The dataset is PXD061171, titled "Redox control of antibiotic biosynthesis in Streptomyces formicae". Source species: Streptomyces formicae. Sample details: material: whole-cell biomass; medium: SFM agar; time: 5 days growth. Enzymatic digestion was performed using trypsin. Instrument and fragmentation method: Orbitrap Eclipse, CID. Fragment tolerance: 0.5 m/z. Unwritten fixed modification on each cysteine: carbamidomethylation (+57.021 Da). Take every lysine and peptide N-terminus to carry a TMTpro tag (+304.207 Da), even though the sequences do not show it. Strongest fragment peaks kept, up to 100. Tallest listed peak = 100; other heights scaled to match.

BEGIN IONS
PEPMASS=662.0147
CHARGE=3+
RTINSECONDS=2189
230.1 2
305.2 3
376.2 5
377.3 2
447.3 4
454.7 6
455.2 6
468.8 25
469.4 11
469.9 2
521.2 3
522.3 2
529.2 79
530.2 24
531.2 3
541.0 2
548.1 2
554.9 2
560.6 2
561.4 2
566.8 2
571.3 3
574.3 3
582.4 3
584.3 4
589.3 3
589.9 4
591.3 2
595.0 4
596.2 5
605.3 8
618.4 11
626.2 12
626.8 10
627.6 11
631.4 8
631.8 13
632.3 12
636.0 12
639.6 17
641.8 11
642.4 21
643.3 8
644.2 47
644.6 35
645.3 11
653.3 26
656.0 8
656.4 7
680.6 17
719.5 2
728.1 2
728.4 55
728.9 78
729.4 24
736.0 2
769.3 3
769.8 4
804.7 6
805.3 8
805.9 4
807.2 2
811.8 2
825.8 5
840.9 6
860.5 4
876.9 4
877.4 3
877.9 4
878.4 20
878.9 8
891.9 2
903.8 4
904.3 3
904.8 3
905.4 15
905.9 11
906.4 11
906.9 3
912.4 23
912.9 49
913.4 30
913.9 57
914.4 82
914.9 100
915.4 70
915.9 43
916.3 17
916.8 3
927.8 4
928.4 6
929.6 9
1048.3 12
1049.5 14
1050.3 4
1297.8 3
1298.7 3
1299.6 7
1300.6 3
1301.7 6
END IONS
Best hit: AAGKPSGYDGHCR
Assignment confidence: confident, 99%
Modified residues: only the fixed ones
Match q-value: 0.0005
Protein: Glutamate--tRNA ligase (gltX, A0A291QH24)
Taxon: Streptomyces formicae
Precursor neutral mass: 1983.022 Da
Order not fixed by the main ion series: G3-K4, P5-G7, G10-C12
Explained peaks:
mz,ion
376.2,b1
447.3,b2
455.2,y3-NH3
468.8,b4++
529.2,y4
530.2,y4 13C
589.3,b7++
626.2,y5-H2O
644.2,y5
656.0,parent-H2O+++
728.9,b9++
769.3,y11++
807.2,y6
905.4,b12++
1048.3,y9